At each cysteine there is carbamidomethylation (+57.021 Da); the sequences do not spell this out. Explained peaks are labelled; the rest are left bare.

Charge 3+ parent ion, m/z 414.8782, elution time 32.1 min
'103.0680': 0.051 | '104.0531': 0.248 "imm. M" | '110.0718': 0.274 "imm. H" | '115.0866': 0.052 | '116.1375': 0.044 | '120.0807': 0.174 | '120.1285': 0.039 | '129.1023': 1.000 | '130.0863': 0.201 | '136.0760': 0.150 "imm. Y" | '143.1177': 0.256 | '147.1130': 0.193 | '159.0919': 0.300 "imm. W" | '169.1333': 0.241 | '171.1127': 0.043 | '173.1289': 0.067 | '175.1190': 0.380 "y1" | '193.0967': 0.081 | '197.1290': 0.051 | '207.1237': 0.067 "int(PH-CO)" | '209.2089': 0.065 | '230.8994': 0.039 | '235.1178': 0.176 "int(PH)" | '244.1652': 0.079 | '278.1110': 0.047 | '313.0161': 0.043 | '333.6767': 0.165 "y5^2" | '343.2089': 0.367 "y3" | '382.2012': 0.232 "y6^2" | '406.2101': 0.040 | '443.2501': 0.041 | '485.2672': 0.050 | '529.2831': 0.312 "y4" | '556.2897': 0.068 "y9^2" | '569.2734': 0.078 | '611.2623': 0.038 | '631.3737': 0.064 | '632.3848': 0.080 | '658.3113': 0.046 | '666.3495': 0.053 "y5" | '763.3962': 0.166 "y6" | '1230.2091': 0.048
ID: MKGYPHWPAR [0.99]
Precursor mass error: -0.0 ppm
Matched intensity: 48%
Order not shown by the fragments: K2-Y4, P8-A9

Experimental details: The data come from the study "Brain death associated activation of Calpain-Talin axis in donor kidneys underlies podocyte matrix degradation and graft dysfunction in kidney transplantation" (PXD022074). Biological source: Homo sapiens. Proteins were proteolysed with trypsin. MS instrument: Q Exactive HF.